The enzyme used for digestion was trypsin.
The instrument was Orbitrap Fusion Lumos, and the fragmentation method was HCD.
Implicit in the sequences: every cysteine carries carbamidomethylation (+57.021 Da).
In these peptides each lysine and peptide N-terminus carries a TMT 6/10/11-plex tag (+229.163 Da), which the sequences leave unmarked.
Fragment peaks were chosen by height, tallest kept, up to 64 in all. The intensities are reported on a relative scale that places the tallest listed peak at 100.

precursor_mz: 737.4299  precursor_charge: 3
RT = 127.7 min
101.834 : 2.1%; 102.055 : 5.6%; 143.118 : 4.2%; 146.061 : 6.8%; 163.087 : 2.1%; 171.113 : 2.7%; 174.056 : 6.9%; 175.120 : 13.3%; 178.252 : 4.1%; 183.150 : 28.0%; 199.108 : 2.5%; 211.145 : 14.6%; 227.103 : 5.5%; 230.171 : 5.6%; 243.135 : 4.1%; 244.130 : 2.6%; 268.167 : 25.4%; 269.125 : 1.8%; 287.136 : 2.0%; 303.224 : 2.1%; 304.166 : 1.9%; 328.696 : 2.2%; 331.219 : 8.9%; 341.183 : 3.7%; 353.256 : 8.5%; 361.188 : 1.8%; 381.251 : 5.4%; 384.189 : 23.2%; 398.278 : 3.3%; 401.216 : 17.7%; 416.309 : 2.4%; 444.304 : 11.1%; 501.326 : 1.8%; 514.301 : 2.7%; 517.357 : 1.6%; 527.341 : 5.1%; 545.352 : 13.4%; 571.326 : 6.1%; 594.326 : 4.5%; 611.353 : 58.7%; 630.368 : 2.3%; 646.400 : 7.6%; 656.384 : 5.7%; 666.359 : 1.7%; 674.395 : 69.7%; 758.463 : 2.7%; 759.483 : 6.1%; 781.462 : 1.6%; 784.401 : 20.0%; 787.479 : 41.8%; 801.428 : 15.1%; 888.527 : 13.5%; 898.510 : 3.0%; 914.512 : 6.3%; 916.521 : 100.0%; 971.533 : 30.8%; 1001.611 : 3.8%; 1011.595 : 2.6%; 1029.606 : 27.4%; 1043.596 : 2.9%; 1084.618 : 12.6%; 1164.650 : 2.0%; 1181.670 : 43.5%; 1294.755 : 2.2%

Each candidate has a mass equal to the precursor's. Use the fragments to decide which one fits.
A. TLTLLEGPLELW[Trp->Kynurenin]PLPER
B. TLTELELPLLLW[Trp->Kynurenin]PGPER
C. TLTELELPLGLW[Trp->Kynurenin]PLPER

TLTELELPLGLW[Trp->Kynurenin]PLPER, candidate C. b and y ions matched to peaks: 10 for A, 14 for B and 18 for C.

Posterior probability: 90%
Peak assignments:
m/z 175.120: y_1 +R
m/z 304.166: y_2 +E
m/z 401.216: y_3 +P
m/z 514.301: y_4 +L
m/z 611.353: y_5 +P
m/z 801.428: y_6 +W[Trp->Kynurenin]
m/z 914.512: y_7 +L
m/z 971.533: y_8 +G
m/z 1084.618: y_9 +L
m/z 1181.670: y_10 +P
m/z 1294.755: y_11 +L
m/z 331.219: b_1 +T
m/z 444.304: b_2 +L
m/z 545.352: b_3 +T
m/z 674.395: b_4 +E
m/z 787.479: b_5 +L
m/z 916.521: b_6 +E
m/z 1029.606: b_7 +L
m/z 287.136: y_2-NH3
m/z 384.189: y_3-NH3
m/z 594.326: y_5-NH3
m/z 784.401: y_6-NH3
m/z 1164.650: y_10-NH3
m/z 527.341: b_3-H2O
m/z 656.384: b_4-H2O
m/z 898.510: b_6-H2O
m/z 1011.595: b_7-H2O
m/z 303.224: a_1
m/z 416.309: a_2
m/z 517.357: a_3
m/z 646.400: a_4
m/z 759.483: a_5
m/z 888.527: a_6
m/z 1001.611: a_7
m/z 143.118: internal LG-CO
m/z 171.113: internal LG
m/z 183.150: internal LP-CO
m/z 199.108: internal PE-CO
m/z 211.145: internal LP
m/z 227.103: internal PE
m/z 243.135: internal EL
m/z 268.167: internal PLG
m/z 361.188: internal GLW[Trp->Kynurenin]
m/z 381.251: internal LPLG
m/z 571.326: internal PLGLW[Trp->Kynurenin]
m/z 102.055: immonium E
m/z 230.171: whole tag